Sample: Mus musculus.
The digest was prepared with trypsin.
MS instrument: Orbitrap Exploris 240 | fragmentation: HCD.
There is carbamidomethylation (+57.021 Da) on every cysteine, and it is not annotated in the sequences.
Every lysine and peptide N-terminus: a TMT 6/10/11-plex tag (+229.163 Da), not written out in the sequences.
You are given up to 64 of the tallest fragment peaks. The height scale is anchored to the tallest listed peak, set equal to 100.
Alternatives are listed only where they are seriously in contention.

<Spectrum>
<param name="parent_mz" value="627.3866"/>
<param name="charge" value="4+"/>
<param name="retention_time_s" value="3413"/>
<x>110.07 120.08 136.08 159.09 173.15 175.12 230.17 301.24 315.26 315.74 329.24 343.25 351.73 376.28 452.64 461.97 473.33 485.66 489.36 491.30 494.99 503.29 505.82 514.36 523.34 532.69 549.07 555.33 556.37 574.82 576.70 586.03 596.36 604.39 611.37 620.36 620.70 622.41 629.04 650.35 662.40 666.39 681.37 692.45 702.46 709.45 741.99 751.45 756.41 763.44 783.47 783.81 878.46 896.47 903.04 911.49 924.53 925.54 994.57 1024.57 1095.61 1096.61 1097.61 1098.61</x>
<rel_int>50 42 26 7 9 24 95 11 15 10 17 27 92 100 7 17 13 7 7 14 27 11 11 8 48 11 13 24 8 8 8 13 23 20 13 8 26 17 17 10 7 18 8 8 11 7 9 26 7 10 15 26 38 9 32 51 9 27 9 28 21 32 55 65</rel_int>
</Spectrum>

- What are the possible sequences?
  KDPNKLVLCEVFK
Reliability: very high

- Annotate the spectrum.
  120.08: imm(F), 230.17: intact tag, 351.73: b2(2+), 376.28: y1, 461.97: b6(3+), 494.99: b7(3+), 523.34: y2, 532.69: b8(3+), 586.03: b9(3+), 622.41: y3, 629.04: b10(3+), 692.45: b6(2+), 702.46: b2, 741.99: b7(2+), 751.45: y4, 903.04: y11(2+), 911.49: y5, 1024.57: y6

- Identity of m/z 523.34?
  What appears at m/z 523.34 is y2, namely the last 2 residues (FK), charge 1+.

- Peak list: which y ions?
  y1, y2, y3, y4, y5, y6 and y11.

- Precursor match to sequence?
  Since the calculated m/z is 627.3864, the error works out to +0.3 ppm.